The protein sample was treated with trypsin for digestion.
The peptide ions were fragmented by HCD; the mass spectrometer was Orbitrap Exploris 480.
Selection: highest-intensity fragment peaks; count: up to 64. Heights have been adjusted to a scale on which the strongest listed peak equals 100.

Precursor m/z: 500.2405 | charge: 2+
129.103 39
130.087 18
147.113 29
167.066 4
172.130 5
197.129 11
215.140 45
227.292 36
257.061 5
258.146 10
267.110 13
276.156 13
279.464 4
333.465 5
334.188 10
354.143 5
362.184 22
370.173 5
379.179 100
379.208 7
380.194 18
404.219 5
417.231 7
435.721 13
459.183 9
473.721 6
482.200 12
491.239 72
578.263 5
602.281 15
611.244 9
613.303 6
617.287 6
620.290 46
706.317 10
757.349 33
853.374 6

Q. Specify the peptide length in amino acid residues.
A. The peptide has 8 residues.

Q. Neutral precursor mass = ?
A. 998.466 Da, calculated as (m/z − 1.00728) × 2.

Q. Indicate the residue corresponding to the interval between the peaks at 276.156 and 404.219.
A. Measured gap 128.063 versus residue mass 128.059: a match to glutamine (Q).

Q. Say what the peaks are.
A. 129.103 y1-H2O, 130.087 y1-NH3, 147.113 y1, 215.140 a2, 258.146 y2-H2O, 267.110 internal-HE, 276.156 y2, 354.143 internal-HES, 362.184 b3-H2O, 370.173 y6-H2O^2, 379.179 y6^2, 380.194 b3, 404.219 y3, 435.721 y7^2, 482.200 internal-HESQ, 578.263 b5-H2O, 602.281 y5-H2O, 620.290 y5, 706.317 b6-H2O, 757.349 y6, 853.374 b7

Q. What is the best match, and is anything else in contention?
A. ELHESQEK 0.99

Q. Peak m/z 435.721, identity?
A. At m/z 435.721: y7^2, corresponding to the last 7 residues (LHESQEK), charge 2+.

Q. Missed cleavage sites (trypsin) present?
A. No missed cleavages.

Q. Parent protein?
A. WIT1/2 N-terminal helical bundle domain-containing protein (AXX17_At2g28560, A0A178VW20), residues 87 to 94 (not unique: other genes encoding it, 2).